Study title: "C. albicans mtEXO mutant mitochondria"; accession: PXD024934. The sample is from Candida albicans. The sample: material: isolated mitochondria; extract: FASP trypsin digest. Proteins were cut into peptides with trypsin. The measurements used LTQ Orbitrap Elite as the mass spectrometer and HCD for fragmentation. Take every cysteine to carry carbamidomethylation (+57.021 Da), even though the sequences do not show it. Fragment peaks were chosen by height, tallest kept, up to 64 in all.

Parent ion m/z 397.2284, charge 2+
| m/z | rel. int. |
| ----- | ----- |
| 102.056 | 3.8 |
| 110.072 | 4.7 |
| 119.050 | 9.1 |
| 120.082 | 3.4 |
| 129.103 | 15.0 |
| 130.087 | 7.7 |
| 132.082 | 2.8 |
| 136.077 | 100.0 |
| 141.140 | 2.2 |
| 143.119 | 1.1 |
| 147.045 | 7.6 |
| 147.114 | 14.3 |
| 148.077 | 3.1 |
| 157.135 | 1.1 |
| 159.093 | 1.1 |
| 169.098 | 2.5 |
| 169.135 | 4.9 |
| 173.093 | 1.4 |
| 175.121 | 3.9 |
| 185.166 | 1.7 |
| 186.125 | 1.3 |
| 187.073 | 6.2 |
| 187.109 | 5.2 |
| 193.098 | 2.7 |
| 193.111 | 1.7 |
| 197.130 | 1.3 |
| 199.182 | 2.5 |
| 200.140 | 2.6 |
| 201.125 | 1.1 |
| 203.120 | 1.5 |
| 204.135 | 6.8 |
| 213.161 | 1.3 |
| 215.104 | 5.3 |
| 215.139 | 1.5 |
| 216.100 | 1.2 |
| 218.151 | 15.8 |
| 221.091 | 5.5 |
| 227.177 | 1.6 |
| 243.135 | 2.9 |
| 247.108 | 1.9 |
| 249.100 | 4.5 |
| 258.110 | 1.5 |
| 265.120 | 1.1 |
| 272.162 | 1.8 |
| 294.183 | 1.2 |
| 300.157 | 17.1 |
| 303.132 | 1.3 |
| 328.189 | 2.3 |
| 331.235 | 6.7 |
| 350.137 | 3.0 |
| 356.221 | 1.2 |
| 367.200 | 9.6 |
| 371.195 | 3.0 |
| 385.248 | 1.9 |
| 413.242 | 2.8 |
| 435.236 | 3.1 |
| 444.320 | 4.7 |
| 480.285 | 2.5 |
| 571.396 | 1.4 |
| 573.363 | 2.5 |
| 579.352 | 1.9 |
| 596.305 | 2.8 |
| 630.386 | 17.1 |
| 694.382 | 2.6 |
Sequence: YGELIAK
Match confidence: almost certain
Mods: none
Calculated monoisotopic mass: 792.4382 Da
Share of listed intensity explained: 66%
Protein: Uridylate kinase (URA6, Q59KZ3)
Species: Candida albicans
Measured neutral mass: 792.442 Da
What each peak is:
147.11 → y1
218.15 → y2
331.24 → y3
444.32 → y4
573.36 → y5
630.39 → y6
221.09 → b2
350.14 → b3
129.10 → y1-18
130.09 → y1-17
200.14 → y2-18
201.13 → y2-17
193.10 → a2
187.07 → int(GE)
199.18 → int(LI-28)
215.14 → int(EL-28)
227.18 → int(LI)
243.14 → int(EL)
300.16 → int(GEL)
356.22 → int(ELI)
413.24 → int(GELI)
102.06 → Imm-E
136.08 → Imm-Y